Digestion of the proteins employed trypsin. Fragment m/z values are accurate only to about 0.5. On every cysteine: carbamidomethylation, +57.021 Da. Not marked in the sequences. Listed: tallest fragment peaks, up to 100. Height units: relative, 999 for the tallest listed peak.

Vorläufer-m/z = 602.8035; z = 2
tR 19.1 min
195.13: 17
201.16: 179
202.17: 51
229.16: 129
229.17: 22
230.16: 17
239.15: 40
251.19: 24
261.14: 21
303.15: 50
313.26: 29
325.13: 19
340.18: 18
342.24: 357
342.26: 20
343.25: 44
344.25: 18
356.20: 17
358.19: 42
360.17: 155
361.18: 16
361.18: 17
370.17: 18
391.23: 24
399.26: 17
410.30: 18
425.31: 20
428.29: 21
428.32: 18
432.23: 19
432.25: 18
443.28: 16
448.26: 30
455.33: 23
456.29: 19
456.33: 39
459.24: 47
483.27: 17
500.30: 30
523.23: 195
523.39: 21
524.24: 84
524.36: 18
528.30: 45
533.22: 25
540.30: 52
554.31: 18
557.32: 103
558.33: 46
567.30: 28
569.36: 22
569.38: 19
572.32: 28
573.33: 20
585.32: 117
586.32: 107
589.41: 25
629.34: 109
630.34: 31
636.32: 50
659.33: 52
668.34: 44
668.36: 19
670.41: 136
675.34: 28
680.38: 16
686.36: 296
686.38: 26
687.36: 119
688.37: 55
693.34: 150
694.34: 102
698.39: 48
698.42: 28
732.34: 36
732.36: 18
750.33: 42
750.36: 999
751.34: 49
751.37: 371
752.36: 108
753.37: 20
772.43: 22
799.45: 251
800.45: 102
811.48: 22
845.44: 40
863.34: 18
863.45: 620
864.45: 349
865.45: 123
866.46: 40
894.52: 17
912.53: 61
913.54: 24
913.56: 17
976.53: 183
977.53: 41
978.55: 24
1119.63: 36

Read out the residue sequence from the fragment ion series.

The 2+ precursor at m/z 602.8035 corresponds to a neutral mass of 1203.592 Da.

The y-ion series, read from the C-terminus, with a start of 19.018 (water plus a proton):
y2 303.15: +284.13 = perhaps F + H, or H + M(+15.99), or K/Q + R (order unknown)
y3 360.17: +57.02 = G
y4 523.23: +163.06 = Y
y5 636.32: +113.09 = L/I
y6 693.34: +57.02 = G
y7 750.36: +57.02 = G
y8 863.45: +113.09 = L/I
y9 976.53: +113.08 = L/I
Step from the final y ion to the whole peptide (MH+): 228.07 = perhaps D + L/I, or E + V, or M + P, or N + N (order unknown)

b ladder, read from the N-terminal end, beginning with a proton (1.007):
b2 229.16: +228.15 = perhaps D + L/I, or E + V, or M + P, or N + N (order unknown)
b3 342.24: +113.08 = L/I
b4 455.33: +113.09 = L/I
b ion 569.36: +114.03 = a gap consistent with N, or G + G

Reading, N- to C-terminus: [gap 228.15]LLGGLYG[gap 284.13] (unresolved stretches are given as masses). Read L as L or I.

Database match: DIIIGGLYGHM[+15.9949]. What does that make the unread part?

228.15 Da is DI, whose residues add up to 228.111.
284.13 Da is HM[+15.9949], whose residues add up to 284.094.
Peptide mass: 1203.596 Da (calculated).

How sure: probable, 95%
Marked peaks: 750.36 y7, 863.45 y8, 342.24 b3, 864.45 y8 M+1, 523.23 y4, 976.53 y9, 201.16 a2, 360.17 y3, 693.34 y6, 229.16 b2, 636.32 y5, 303.15 y2, 751.34 y7 M+1, 977.53 y9 M+1, 732.34 y7-H2O, 675.34 y6-H2O, 455.33 b4, 569.36 b6, 361.18 y3 M+1